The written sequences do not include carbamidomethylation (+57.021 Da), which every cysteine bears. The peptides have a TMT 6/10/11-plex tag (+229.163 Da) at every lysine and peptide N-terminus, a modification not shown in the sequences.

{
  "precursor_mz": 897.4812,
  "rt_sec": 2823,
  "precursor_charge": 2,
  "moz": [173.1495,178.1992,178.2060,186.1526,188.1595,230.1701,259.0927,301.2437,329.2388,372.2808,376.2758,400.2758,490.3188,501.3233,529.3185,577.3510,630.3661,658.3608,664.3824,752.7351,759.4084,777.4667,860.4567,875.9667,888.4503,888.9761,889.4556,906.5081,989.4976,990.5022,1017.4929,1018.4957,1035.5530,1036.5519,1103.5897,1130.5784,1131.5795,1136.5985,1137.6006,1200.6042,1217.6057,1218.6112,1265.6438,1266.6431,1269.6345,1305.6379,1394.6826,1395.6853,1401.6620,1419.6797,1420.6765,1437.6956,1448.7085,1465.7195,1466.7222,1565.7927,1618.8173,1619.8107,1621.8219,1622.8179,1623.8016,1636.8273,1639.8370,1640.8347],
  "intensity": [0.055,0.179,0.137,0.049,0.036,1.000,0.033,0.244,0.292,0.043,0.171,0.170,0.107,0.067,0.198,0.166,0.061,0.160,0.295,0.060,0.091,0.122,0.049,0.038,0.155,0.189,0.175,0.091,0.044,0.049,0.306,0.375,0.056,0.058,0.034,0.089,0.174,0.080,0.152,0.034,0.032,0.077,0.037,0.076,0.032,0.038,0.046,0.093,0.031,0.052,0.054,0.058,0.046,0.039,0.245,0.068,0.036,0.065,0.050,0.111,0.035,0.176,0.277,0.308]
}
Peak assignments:
tag ion 230.1701
EE internal 259.0927
a1 301.2437
b1 329.2388
a2 372.2808
y1 376.2758
b2 400.2758
y2 490.3188
a3 501.3233
b3 529.3185
y3 577.3510
a4 630.3661
b4 658.3608
y4 664.3824
b5 759.4084
y5 777.4667
a6 860.4567
b6 888.4503
b6 M+1 889.4556
y6 906.5081
a7 989.4976
a7 M+1 990.5022
b7 1017.4929
b7 M+1 1018.4957
y7 1035.5530
y7 M+1 1036.5519
b8 1130.5784
y8 1136.5985
b9 1217.6057
y9 1265.6438
y10 1394.6826
b11-NH3 1401.6620
y11 1465.7195
Assignment: VAEETEEISSNK (0.99)
Mods: only the fixed ones | Calculated mass: 1792.9460 Da | Intensity explained: 62% | Cleavages seen: 11 of 11 | Source protein: Craniofacial development protein 1 (Cfdp1, O88271) | Protein's organism: Mus musculus | Precursor neutral mass: 1792.948 Da

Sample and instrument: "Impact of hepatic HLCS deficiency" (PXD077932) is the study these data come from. Source organism: Mus musculus. Sample details: run type: fraction series; material: liver; genotype: Hlcs floxed; time: 24 h fasted; tmt mix: eGFP-injected control and iCre-injected Hlcs liver knockout; fraction: 12. Proteins were cut into peptides with trypsin. Fragmentation by HCD; spectra measured on Orbitrap Fusion Lumos.